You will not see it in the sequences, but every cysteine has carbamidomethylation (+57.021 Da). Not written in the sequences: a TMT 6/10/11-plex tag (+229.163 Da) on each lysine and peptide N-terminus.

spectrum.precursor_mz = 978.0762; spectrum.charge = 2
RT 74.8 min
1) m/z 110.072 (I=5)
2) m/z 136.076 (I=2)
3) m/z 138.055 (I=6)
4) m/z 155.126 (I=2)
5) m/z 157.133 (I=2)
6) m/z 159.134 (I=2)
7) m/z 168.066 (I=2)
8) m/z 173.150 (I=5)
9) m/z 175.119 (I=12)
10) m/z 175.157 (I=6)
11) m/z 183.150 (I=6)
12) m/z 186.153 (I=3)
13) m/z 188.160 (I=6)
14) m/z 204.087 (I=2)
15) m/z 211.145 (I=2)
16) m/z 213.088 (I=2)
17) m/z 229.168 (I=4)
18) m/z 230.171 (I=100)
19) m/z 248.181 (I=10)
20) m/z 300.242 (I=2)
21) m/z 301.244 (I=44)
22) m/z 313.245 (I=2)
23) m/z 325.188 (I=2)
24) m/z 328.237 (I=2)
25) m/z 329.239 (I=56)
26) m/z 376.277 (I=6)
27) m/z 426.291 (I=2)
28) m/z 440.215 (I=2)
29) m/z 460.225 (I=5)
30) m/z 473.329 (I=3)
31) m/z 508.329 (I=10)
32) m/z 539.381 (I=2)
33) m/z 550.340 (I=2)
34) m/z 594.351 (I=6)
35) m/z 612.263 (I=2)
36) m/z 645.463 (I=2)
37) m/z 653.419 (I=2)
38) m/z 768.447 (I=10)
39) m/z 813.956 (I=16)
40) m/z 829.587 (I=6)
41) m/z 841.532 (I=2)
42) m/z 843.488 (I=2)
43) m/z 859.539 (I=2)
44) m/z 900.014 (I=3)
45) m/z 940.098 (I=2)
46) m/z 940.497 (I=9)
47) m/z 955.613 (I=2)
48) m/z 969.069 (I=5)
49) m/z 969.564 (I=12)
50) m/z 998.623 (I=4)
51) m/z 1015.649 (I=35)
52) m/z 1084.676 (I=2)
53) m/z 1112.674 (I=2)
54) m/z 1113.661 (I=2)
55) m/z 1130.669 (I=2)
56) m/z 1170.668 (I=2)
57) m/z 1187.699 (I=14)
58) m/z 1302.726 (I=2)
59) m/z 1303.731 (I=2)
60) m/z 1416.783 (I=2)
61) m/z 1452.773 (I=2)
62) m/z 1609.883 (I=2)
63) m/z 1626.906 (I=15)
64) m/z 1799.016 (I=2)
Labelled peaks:
ion	m/z
y1 +R	175.12
y3 +LK	645.46
y5 +AI	829.59
y7 +GE	1015.65
y7²⁺	508.33
y8 +N(deam)	1130.67
y9 +G	1187.70
y9²⁺	594.35
y10 +D	1302.73
y13 +PIN	1626.91
y13²⁺	813.96
b1 +V	329.24
b2 +P	426.29
b3 +I	539.38
b4 +N	653.42
b5 +D	768.45
b7 +GN(deam)	940.50
y7-NH3	998.62
y8-H2O	1112.67
y9-NH3	1170.67
y13-NH3	1609.88
a1	301.24
precursor-H2O²⁺	969.07
precursor-NH3²⁺	969.56
internal PI-CO	183.15
internal PI	211.15
internal PIN	325.19
internal PIND	440.22
internal PINDGN(deam)	612.26
cleaved tag	230.17
y10 isotope	1303.73
Plausible peptides:
1. VPINDGN(deam)GEAILKR	99%
Chemical formula: C80[13C]8H149N21[15N]2O26
Backbone bonds with an ion: 10 of 13
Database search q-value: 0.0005
From protein: Complement C3 (C3, Q2UVX4)
Residues: 290-303
Species: Bos taurus
Observed mass: 1954.138 Da

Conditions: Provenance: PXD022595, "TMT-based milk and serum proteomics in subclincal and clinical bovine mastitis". The analysed material came from Bos taurus. Recorded for this sample: material: serum. Proteolysis: trypsin. Instrument | Q Exactive.